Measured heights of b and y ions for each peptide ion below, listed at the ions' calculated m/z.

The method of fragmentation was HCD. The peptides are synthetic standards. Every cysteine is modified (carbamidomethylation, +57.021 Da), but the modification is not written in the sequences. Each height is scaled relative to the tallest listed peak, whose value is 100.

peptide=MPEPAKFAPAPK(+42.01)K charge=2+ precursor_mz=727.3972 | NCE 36
[147.113, 13] [y1]
[229.101, 9] [b2]
[317.218, 58] [y2]
[358.143, 37] [b3]
[414.271, 100] [y3]
[464.784, 5] [y8^2+]
[548.829, 17] [y10^2+]
[582.361, 41] [y5]
[653.398, 18] [y6]
[654.328, 3] [b6]
[661.877, 10] [y12^2+]
[800.466, 22] [y7]
[872.433, 10] [b8]
[928.561, 11] [y8]
[999.599, 4] [y9]
[1040.523, 11] [b10]
[1096.651, 42] [y10]
[1225.694, 5] [y11]
[1322.747, 3] [y12]

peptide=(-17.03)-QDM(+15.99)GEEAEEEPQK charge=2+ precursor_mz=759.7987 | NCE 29
[147.113, 7] [y1]
[275.171, 5] [y2]
[372.224, 100] [y3]
[374.102, 99] [b3]
[431.123, 38] [b4]
[501.267, 19] [y4]
[560.166, 42] [b5]
[630.309, 20] [y5]
[646.769, 3] [y11^2+]
[689.208, 26] [b6]
[759.352, 83] [y6]
[830.389, 43] [y7]
[889.288, 4] [b8]
[959.432, 47] [y8]
[1088.474, 8] [y9]
[1145.496, 27] [y10]

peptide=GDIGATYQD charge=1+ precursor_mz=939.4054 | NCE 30
[262.103, 100] [y2]
[286.140, 17] [b3]
[343.161, 33] [b4]
[414.198, 41] [b5]
[425.167, 31] [y3]
[515.246, 50] [b6]
[526.214, 18] [y4]
[678.309, 18] [b7]
[806.368, 12] [b8]